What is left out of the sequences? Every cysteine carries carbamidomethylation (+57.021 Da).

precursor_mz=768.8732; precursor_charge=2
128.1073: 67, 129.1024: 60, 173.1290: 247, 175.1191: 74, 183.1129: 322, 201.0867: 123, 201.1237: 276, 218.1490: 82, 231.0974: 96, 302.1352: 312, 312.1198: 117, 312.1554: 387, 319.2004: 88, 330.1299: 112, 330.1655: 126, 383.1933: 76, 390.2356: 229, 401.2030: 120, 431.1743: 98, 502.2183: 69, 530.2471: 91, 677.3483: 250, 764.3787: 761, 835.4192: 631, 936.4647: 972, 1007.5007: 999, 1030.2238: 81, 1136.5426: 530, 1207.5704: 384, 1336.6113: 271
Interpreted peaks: 129.1024 [y1-H2O], 173.1290 [a2], 183.1129 [b2-H2O], 201.0867 [EA internal], 201.1237 [b2], 218.1490 [y2], 231.0974 [TE internal], 302.1352 [TEA internal], 312.1198 [EAE-H2O internal], 312.1554 [b3-H2O], 319.2004 [y3], 330.1299 [EAE internal], 330.1655 [b3], 383.1933 [b4-H2O], 390.2356 [y4], 401.2030 [b4], 431.1743 [TEAE internal], 530.2471 [b5], 677.3483 [y7], 764.3787 [y8], 835.4192 [y9], 936.4647 [y10], 1007.5007 [y11], 1136.5426 [y12], 1207.5704 [y13], 1336.6113 [y14]
Top hit: VTEAEATASSAEATAK, very high
Modifications: none
Chemical formula: C62H105N17O28
Theoretical neutral mass: 1535.7315 Da
Precursor error: +0.2 ppm
Backbone bonds with an ion: 11 of 15
Source protein: Nucleoprotein TPR (NEZAVI_LOCUS8676, A0A9P0MNP3)
Protein positions: 1064-1079
Measured neutral mass: 1535.732 Da
Order not shown by the fragments: V1-T2, S10-E12, A15-K16

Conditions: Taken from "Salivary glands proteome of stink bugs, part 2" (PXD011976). The sample was prepared from Nezara viridula. Salivary gland proteomes of two phytophagous stink bugs, the invasive brown marmorated stink bug and the native southern green stink bug, were characterised by LC-MS/MS to compare salivary protein functions relevant to plant-insect interactions. This part of the dataset holds the southern green stink bug sample. Experimental condition: material: salivary glands; sex and stage: mature female; extract: soluble protein extract, trypsin digest. The digestion used trypsin. The instrument used was Q Exactive Plus.